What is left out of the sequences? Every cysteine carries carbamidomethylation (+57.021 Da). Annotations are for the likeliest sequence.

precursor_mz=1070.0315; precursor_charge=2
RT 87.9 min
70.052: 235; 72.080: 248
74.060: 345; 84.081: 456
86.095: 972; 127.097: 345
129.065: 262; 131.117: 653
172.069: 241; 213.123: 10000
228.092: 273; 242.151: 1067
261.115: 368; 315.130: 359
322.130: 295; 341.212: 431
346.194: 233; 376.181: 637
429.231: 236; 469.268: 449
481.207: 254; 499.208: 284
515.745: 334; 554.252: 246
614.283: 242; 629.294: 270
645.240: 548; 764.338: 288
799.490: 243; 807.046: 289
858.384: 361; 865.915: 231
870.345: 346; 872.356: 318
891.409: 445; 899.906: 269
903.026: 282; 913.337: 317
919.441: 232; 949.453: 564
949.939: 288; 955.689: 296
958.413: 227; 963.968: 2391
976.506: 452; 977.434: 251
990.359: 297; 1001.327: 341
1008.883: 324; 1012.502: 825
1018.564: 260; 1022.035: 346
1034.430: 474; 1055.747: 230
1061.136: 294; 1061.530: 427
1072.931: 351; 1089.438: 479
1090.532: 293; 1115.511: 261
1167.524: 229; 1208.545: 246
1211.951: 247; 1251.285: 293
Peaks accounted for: 72.080 -> imm V, 84.081 -> imm K-NH3, 86.095 -> imm L/I, 213.123 -> y2, 242.151 -> b2, 341.212 -> b3, 376.181 -> y3, 469.268 -> b4, 891.409 -> y15-NH3^2+, 899.906 -> y15^2+, 919.441 -> y7, 949.453 -> y16^2+, 963.968 -> b16^2+, 1012.502 -> b17^2+, 1061.530 -> prec-NH3^2+
Rank 1: LQVQGFYDVLGHYKDYPP [55%]

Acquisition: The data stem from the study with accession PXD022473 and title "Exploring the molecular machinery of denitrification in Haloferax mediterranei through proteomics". Source organism: Haloferax mediterranei ATCC 33500. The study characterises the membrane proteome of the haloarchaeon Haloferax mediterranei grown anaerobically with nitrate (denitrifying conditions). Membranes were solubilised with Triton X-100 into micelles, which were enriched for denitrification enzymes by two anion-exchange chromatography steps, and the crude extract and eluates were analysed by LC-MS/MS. Experimental condition: strain: R-4 (ATCC 33500); material: membrane fraction (detergent micelles); genotype: wild type; treatment: anaerobic with 50 mM nitrate (denitrifying); time: 6 days anaerobic incubation; medium: 20% salt water with 0.5% yeast extract; extract: Triton X-100 solubilised membrane proteins; method: reversed-phase peptide LC, positive ESI QTOF, Auto MS/MS. Proteins were cut into peptides with trypsin. Fragmentation used: CID.